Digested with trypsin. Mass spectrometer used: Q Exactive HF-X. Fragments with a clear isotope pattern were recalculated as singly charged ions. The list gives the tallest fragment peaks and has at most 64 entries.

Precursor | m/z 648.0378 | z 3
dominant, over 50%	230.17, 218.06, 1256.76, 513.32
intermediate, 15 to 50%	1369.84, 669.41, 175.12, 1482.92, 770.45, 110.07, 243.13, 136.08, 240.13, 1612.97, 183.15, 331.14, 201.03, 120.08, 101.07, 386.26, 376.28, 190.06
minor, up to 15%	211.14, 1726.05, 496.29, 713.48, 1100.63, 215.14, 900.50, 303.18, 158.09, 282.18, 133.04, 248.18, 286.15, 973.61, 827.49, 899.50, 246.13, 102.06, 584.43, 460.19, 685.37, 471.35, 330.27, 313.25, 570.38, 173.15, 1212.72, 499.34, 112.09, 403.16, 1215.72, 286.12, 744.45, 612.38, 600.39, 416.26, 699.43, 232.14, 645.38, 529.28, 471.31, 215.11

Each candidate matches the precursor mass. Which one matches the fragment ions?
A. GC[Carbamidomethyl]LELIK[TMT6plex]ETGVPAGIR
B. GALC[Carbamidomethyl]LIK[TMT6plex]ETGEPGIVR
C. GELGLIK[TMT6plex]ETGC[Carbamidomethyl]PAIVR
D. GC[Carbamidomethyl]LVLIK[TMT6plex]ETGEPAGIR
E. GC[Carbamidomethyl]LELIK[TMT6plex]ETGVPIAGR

Candidate E.

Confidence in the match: 0.99
Peak annotations:
* 175.12 = y1
* 232.14 = y2
* 303.18 = y3
* 416.26 = y4
* 513.32 = y5
* 612.38 = y6
* 669.41 = y7
* 770.45 = y8
* 899.50 = y9
* 1256.76 = y10
* 1369.84 = y11
* 1482.92 = y12
* 218.06 = b2
* 331.14 = b3
* 460.19 = b4
* 158.09 = y1-NH3
* 215.11 = y2-NH3
* 286.15 = y3-NH3
* 496.29 = y5-NH3
* 190.06 = a2
* 183.15 = int. PI-CO
* 211.14 = int. PI
* 215.14 = int. LE-CO
* 243.13 = int. LE
* 282.18 = int. PIA
* 403.16 = int. C[Carbamidomethyl]LE
* 471.35 = int. IK[TMT6plex]
* 584.43 = int. LIK[TMT6plex]
* 600.39 = int. IK[TMT6plex]E
* 645.38 = int. K[TMT6plex]ETG
* 713.48 = int. ELIK[TMT6plex]
* 102.06 = imm E
* 112.09 = imm R-NH3
* 133.04 = imm C(cam)
* 230.17 = intact tag